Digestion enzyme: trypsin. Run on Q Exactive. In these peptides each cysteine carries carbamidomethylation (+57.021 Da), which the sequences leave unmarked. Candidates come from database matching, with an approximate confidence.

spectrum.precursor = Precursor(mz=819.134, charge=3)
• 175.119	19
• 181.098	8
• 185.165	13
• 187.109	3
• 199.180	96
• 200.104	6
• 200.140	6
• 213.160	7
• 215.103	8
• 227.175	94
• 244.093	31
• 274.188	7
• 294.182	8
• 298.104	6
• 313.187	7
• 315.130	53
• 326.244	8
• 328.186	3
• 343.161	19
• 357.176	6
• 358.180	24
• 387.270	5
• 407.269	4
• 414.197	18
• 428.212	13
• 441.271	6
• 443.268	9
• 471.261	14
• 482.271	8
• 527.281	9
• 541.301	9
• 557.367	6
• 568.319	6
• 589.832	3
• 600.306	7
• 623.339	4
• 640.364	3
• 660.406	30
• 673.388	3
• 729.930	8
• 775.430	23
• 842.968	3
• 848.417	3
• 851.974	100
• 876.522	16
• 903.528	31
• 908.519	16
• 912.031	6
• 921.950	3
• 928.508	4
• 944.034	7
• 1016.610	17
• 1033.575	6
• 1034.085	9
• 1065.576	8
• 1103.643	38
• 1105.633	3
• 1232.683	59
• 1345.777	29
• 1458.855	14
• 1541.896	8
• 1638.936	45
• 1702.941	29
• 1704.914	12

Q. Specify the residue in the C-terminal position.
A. R (arginine).

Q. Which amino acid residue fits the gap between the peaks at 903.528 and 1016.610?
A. Gap 113.082: leucine or isoleucine (L/I), residue mass 113.084.

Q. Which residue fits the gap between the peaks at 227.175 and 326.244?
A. The gap amounts to 99.069; the matching residue is valine (V) at residue mass 99.068.

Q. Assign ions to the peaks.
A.
y1 175.119
y2 274.188
y3 387.270
y6 660.406
y7 775.430
y8 903.528
y9 1016.610
y10 1103.643
y11 1232.683
y12 1345.777
y12^2 673.388
y13 1458.855
y13^2 729.930
y15 1702.941
y15^2 851.974
y16^2 908.519
y17^2 944.034
y19^2 1065.576
b2 227.175
b3 326.244
b4 441.271
b6 640.364
y14-64 1541.896
y15-64 1638.936
y15-18^2 842.968
y16-64^2 876.522
y17-64^2 912.031
y19-64^2 1033.575
b6-17 623.339
a2 199.180
internal LV-28 185.165
internal SV 187.109
internal QA 200.104
internal LV 213.160
internal VD 215.103
internal DQ 244.093
internal QAL 313.187
internal DQA 315.130
internal LVD 328.186
internal VDQ 343.161
internal LPM[+15.9949] 358.180
internal VDQA 414.197
internal DQAL 428.212
internal LPM[+15.9949]L 471.261
internal PM[+15.9949]LIE 600.306
y19-64^2 iso1 1034.085

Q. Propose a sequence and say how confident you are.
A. LLVDQALPM[+15.9949]LIESLKDSSVIVR [0.99]

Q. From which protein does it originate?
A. Importin N-terminal domain-containing protein (DPMN_172139, A0A9D4IFS8), residues 404 to 425.

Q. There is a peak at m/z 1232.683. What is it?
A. Peak at m/z 1232.683, assigned y11: the last 11 residues (ESLKDSSVIVR), charge 1+.

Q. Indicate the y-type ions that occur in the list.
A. y1, y2, y3, y6, y7, y8, y9, y10, y11, y12, y13, y15, y16, y17 and y19.